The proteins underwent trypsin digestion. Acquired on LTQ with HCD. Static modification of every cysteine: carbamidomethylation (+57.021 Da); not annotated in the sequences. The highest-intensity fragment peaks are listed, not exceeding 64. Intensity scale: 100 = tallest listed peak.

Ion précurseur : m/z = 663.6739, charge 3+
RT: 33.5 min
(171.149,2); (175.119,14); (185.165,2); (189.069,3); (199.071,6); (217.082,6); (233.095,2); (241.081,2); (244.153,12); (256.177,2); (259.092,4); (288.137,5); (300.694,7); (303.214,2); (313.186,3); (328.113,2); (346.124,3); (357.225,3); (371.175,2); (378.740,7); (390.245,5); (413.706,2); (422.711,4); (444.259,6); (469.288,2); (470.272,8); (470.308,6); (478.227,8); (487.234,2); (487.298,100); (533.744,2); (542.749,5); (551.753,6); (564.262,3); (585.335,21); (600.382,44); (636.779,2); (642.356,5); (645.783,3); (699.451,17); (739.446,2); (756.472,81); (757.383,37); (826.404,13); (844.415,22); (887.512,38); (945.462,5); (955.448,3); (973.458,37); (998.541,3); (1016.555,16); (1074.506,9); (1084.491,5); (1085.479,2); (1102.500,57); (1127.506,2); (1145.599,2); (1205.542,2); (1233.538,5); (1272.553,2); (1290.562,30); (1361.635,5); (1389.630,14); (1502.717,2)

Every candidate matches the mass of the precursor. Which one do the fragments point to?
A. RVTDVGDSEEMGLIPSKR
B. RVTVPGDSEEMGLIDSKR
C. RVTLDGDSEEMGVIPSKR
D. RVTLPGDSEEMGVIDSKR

The answer is C.

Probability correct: 99%
Annotated peaks: 175.119 y1, 189.069 internal MG, 199.071 internal SE-H2O, 217.082 internal SE, 241.081 internal EE-H2O, 244.153 y4++, 256.177 b2, 259.092 internal EE, 288.137 internal MGV, 300.694 y5++, 303.214 y2, 313.186 internal PSK, 328.113 internal SEE-H2O, 346.124 internal SEE, 357.225 b3, 378.740 y7++, 390.245 y3, 413.706 b8-H2O++, 422.711 b8++, 444.259 y8++, 469.288 y4-H2O, 470.272 y4-NH3, 470.308 b4, 478.227 b9-H2O++, 487.234 b9++, 487.298 y4, 542.749 b10-H2O++, 551.753 b10++, 585.335 b5, 600.382 y5, 636.779 b12-H2O++, 642.356 b6, 645.783 b12++, 699.451 y6, 739.446 y7-NH3, 756.472 y7, 757.383 b7, 826.404 b8-H2O, 844.415 b8, 887.512 y8, 945.462 a9, 955.448 b9-H2O, 973.458 b9, 998.541 y9-H2O, 1016.555 y9, 1074.506 a10, 1084.491 b10-H2O, 1085.479 b10-NH3, 1102.500 b10, 1145.599 y10, 1205.542 a11, 1233.538 b11, 1272.553 b12-H2O, 1290.562 b12, 1361.635 a13, 1389.630 b13, 1502.717 b14